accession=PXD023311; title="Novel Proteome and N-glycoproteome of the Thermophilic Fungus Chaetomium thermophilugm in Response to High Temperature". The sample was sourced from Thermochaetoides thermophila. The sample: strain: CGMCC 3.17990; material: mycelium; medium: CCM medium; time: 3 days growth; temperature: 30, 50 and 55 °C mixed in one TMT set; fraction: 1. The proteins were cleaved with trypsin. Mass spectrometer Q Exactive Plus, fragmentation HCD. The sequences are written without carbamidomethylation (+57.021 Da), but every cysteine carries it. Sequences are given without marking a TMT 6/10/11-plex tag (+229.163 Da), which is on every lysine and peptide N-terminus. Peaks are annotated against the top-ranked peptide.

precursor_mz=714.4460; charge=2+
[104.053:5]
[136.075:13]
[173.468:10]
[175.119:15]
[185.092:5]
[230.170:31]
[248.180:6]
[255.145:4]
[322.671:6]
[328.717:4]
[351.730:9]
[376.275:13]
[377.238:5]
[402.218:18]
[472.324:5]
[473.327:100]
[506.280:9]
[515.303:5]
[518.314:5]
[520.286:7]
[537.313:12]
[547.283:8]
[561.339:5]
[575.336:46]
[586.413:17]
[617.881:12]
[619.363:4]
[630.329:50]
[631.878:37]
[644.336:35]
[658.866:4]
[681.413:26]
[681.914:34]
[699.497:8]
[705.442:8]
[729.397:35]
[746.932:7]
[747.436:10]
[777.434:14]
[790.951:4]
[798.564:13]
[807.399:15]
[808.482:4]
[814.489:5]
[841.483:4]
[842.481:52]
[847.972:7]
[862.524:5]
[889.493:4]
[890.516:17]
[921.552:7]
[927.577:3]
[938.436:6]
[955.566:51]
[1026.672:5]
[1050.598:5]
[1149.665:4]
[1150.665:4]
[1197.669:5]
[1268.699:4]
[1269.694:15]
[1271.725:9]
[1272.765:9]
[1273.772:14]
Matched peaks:
376.28: y_1 +K
473.33: y_2 +P
586.41: y_3 +I
699.50: y_4 +I
798.56: y_5 +V
1026.67: y_7 +LD
402.22: b_2 +GD
515.30: b_3 +L
630.33: b_4 +D
729.40: b_5 +V
842.48: b_6 +I
955.57: b_7 +I
814.49: a_6
927.58: a_7
705.44: precursor-H2O++
230.17: cleaved tag
Call: GDLDVIIPK
Estimated confidence: 0.99
Other contenders: -
Explained intensity: 45%
Backbone bonds with an ion: 7 of 8
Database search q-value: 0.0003
Protein: Protein-lysine N-methyltransferase EFM4 (EFM4, G0S6J0)
Precursor neutral mass: 1426.877 Da
Order taken from the database: G1-D2